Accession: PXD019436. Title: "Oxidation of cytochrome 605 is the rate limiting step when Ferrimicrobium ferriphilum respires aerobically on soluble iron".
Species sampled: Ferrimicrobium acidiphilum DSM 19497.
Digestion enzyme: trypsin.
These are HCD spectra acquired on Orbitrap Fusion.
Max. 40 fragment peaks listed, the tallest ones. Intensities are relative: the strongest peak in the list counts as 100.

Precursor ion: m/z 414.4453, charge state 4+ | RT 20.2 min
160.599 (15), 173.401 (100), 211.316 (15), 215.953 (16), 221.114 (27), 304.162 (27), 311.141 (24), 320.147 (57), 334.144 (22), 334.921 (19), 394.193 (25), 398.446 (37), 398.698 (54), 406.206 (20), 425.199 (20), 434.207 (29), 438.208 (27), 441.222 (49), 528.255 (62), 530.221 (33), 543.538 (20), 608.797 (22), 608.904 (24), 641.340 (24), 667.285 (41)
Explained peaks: y2 +ER at 304.162 | y3 +H at 441.222 | y3++ at 221.114 | y4 +S at 528.255 | y5 +L at 641.340 | y7++ +SM(+15.99) at 438.208 | b4 at 530.221 | b5 +H at 667.285 | b5++ at 334.144 | b7++ +LS at 434.207 | y7-CH4SO++ at 406.206 | b7-H2O++ at 425.199 | precursor-CH4SO++++ at 398.446 | precursor-CH4SO++++ M+1 at 398.698
Hits:
- ERQ(+0.98)DHLSM(+15.99)LSHER [0.95]
Elemental formula: C66H107N23O25S
Theoretical neutral mass: 1653.7529 Da
Intensity explained: 58%
Cleavages seen: 8 of 12
Neutral mass: 1653.752 Da
Order not shown by the fragments: E1-D4, E12-R13